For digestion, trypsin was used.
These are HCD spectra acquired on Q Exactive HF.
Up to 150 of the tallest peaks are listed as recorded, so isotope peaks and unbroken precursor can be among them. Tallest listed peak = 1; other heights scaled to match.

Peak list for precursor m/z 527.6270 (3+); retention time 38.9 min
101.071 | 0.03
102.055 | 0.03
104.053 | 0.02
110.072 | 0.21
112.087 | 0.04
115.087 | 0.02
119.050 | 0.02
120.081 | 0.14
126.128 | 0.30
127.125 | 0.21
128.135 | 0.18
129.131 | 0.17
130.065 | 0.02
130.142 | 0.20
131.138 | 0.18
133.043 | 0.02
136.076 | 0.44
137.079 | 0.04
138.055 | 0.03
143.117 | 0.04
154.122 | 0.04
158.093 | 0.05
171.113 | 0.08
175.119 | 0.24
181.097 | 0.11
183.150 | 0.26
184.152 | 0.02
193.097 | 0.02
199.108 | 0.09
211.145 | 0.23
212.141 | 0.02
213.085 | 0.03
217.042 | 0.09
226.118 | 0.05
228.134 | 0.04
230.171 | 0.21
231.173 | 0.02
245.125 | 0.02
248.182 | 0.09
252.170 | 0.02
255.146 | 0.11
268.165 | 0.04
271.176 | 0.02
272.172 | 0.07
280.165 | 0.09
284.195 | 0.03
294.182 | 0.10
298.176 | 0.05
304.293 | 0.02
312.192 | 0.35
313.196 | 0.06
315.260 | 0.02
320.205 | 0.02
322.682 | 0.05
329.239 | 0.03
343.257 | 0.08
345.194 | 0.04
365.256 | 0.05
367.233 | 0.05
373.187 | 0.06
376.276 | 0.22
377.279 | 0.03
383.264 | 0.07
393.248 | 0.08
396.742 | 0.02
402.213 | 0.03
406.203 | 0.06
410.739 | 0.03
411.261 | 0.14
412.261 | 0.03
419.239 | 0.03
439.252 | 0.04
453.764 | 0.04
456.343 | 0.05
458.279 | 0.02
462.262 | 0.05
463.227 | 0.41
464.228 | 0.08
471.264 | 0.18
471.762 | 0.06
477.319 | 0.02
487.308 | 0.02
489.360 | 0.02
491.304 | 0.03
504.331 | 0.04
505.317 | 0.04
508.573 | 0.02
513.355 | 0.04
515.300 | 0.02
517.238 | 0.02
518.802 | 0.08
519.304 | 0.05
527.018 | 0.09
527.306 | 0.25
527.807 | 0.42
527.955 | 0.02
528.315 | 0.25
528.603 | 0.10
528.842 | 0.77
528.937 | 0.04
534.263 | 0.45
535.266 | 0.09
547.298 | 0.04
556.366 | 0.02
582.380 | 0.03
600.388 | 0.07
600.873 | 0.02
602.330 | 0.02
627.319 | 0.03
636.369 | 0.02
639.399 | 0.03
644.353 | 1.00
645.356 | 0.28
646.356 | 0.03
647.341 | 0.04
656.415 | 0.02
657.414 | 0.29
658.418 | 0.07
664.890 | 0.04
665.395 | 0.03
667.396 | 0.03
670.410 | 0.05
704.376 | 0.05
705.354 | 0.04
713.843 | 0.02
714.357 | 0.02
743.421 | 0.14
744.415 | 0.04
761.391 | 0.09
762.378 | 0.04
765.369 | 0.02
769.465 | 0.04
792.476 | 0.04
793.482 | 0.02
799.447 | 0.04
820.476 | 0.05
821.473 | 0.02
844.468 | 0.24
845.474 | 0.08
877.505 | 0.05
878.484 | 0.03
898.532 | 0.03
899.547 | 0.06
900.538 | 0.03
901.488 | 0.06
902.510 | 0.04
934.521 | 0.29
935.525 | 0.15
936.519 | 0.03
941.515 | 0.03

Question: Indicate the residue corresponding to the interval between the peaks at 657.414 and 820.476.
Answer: Gap: 163.062 | Match: tyrosine (Y) | Residue mass: 163.063

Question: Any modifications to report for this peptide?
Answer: Affirmative: a TMT 6/10/11-plex tag on the N-terminus.

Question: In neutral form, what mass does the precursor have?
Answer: 1579.859 Da, found by subtracting 1.00728 from the m/z and multiplying the difference by 3.

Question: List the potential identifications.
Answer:
1. (tmt)-LLGSGYGGLAGGSSR, almost certain, 99%

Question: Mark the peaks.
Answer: 175.119 is y1; 406.203 is y4; 463.227 is y5; 534.263 is y6; 647.341 is y7; 704.376 is y8; 761.391 is y9; 343.257 is b1; 456.343 is b2; 513.355 is b3; 600.388 is b4; 657.414 is b5; 820.476 is b6; 877.505 is b7; 934.521 is b8; 158.093 is y1-NH3; 245.125 is y2-NH3; 517.238 is y6-NH3; 582.380 is b4-H2O; 639.399 is b5-H2O; 315.260 is a1; 228.134 is internal-GGL; 112.087 is immonium R-NH3; 136.076 is immonium Y; 230.171 is tag ion; 126.128 is reporter; 127.125 is reporter; 128.135 is reporter; 129.131 is reporter; 130.142 is reporter; 131.138 is reporter; 137.079 is immonium Y+i; 231.173 is tag ion+i; 464.228 is y5+i; 535.266 is y6+i; 658.418 is b5+i; 821.473 is b6+i; 935.525 is b8+i

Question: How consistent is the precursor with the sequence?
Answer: The calculated m/z is 527.6246, so the error is +4.5 ppm.

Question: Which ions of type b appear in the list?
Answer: b1, b2, b3, b4, b5, b6, b7 and b8.

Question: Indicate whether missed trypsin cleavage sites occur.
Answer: No site was missed.

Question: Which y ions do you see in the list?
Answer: y1, y4, y5, y6, y7, y8 and y9.